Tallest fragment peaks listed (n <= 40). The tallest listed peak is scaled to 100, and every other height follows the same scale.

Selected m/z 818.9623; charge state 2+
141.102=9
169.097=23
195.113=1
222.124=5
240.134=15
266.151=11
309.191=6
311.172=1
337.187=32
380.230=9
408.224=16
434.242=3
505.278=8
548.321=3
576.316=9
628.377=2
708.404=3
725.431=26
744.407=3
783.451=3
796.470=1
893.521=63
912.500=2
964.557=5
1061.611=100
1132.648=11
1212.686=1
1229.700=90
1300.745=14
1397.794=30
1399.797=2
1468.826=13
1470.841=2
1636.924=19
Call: APAPAPAPAPAPPAATLR - secure
Mods: none | Explained intensity: 99% | Backbone bonds with an ion: 12 of 17 | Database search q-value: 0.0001 | Observed mass: 1635.910 Da
Labelled peaks:
1061.61 → y11
1229.70 → y13
893.52 → y9
337.19 → b4
1397.79 → y15
725.43 → y7
169.10 → b2
1636.92 → precursor
408.22 → b5
240.13 → b3
1300.75 → y14
1468.83 → y16
1132.65 → y12
266.15 → internal-PAP
576.32 → b7
141.10 → a2
380.23 → a5
505.28 → b6
309.19 → a4
964.56 → y10
222.12 → b3-18
708.40 → y7-17
548.32 → a7
744.41 → b9
783.45 → y17^2+
434.24 → internal-PAPAP
912.50 → b11
628.38 → y6
796.47 → y8
195.11 → internal-PP
1212.69 → y13-17

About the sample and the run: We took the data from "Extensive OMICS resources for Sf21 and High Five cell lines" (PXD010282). Species in the dataset: Spodoptera frugiperda and Trichoplusia ni. The sample: strain: High Five; material: cells; extract: tryptic peptides, high pH reversed-phase prefractionated; method: MaxQuant Andromeda peak list, HCD FTMS. The sample was digested using trypsin. Fragment m/z values are singly charged equivalents where a charge could be assigned, and as recorded otherwise.